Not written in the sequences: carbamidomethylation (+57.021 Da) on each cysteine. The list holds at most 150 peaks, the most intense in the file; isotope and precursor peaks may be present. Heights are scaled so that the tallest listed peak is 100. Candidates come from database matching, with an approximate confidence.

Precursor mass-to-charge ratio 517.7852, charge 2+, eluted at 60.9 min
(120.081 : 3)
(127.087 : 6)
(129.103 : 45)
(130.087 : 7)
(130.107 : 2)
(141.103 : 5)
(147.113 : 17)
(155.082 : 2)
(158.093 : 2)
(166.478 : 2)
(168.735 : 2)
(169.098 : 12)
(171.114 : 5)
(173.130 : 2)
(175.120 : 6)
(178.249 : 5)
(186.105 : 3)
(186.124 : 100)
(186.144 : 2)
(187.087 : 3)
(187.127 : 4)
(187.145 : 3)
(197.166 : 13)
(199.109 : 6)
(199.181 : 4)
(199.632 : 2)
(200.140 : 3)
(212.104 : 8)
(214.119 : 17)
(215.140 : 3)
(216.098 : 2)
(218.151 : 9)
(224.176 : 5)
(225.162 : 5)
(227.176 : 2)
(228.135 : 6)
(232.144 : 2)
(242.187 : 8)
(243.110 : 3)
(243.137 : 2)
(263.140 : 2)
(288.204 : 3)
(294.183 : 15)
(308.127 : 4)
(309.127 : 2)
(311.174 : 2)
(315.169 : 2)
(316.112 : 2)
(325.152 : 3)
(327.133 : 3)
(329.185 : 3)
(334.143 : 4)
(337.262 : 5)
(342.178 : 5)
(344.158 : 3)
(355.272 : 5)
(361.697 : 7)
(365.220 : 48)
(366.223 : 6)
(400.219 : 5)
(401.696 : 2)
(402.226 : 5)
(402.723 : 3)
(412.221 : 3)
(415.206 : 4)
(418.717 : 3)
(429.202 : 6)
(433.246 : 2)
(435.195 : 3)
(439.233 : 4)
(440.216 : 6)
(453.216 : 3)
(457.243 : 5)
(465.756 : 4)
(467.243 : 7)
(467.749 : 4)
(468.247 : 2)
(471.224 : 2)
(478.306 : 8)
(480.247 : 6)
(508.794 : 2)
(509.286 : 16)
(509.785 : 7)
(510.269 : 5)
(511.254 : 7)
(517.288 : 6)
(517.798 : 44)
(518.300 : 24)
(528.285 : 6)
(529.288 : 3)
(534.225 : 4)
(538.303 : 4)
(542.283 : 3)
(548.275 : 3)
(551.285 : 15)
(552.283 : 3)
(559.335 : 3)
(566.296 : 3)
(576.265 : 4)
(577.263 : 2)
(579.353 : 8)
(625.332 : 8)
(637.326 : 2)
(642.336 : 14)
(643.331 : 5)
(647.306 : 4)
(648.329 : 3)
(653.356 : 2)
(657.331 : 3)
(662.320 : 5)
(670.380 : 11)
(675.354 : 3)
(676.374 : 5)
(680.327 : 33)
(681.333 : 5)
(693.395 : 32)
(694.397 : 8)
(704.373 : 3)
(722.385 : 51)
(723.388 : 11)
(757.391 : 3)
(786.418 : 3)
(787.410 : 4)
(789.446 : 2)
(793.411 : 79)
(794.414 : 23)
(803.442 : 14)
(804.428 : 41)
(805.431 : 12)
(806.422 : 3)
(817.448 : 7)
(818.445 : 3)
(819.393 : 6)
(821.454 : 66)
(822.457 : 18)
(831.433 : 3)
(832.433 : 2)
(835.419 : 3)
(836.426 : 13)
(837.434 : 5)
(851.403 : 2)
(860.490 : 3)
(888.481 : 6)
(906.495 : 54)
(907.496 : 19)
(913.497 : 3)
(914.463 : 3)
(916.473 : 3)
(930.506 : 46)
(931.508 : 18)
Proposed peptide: NVQNTIAFK, almost certain
Modifications: none
Molecular formula: C46H75N13O14
Calculated monoisotopic mass: 1033.5556 Da
Error: +0.2 ppm
Bonds covered: 7 of 8
Taxon: Caenorhabditis elegans
Annotated peaks:
120.081 imm(F)
129.103 y1-H2O+
130.087 y1-NH3+
130.107 y1-H2O+ iso1
147.113 y1+
186.124 a2+
187.127 a2+ iso1
214.119 b2+
294.183 y2+
311.174 int. NTI-H2O
325.152 b3-NH3+
329.185 int. NTI
342.178 b3+
344.158 int. QNT
365.220 y3+
366.223 y3+ iso1
400.219 int. NTIA
402.226 y7-H2O++
402.723 y7-H2O++ iso1
433.246 int. TIAF
457.243 int. QNTI
478.306 y4+
579.353 y5+
676.374 y6-NH3+
693.395 y6+
694.397 y6+ iso1
803.442 y7-H2O+
804.428 y7-NH3+
805.431 y7-NH3+ iso1
821.454 y7+
822.457 y7+ iso1
Likely co-fragmented peptide: KLIEADFAK/2 at m/z 517.80, with y2+ 218.151, b2+ 242.187, b3+ 355.272, y4+ 480.247, y5+ 551.285, b6+ 670.380, y6+ 680.327, y7+ 793.411, b7+ 817.448, b8+ 888.481, y8+ 906.495

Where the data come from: Biological source: Caenorhabditis elegans. The study asks how two protective Pseudomonas isolates from the natural C. elegans microbiota change the host proteome. Wild-type worms were raised on peptone-free medium plates with lawns of P. lurida MYb11, P. fluorescens MYb115 or the control E. coli OP50, and were harvested as young adults, with four biological replicates per diet. Proteolytic enzyme: trypsin. Which instrument and fragmentation? Orbitrap Fusion Lumos and HCD.